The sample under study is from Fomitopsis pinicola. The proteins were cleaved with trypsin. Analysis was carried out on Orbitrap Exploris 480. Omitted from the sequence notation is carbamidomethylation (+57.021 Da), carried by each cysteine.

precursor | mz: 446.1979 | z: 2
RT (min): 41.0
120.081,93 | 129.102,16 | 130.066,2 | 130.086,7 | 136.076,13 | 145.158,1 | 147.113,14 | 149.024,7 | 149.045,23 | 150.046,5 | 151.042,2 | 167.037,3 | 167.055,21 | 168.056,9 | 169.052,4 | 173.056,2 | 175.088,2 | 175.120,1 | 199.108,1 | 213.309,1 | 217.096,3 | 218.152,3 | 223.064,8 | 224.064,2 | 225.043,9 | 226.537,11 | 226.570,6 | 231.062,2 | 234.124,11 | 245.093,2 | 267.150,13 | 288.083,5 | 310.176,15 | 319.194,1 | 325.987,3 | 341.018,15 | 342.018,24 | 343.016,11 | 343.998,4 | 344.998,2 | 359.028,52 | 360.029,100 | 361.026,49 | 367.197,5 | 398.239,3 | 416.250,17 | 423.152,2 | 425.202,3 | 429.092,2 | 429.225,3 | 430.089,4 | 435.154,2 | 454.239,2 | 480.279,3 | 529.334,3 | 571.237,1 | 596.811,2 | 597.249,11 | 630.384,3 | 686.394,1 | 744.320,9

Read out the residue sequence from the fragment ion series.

Since the precursor at m/z 446.1979 has charge 2+, its neutral mass is 890.381 Da.

Stepping through the y ions from the C-terminus, beginning from water plus a proton (19.018):
y1 147.113: +128.095 = K
y2 310.176: +163.063 = Y
y3 425.202: +115.026 = D
y5 597.249: +172.047 = perhaps D + G (order unknown)
y6 744.320: +147.071 = F
Delta mass, final y ion to intact peptide (MH+): 147.07 = F

That gives FF[172.047 Da]DYK; these steps do not settle the rest.

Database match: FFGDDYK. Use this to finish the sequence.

The gap of 172.047 is GD, calculated 172.048.
Calculated mass 890.381 Da; observed 890.381 Da.

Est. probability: 0.98
Peak identities: {"120.08": "immonium F", "129.10": "y1-H2O", "310.18": "y2", "147.11": "y1", "136.08": "immonium Y", "267.15": "a2", "597.25": "y5", "744.32": "y6", "130.09": "y1-NH3", "288.08": "int. GDD", "425.20": "y3", "435.15": "int. FGDD"}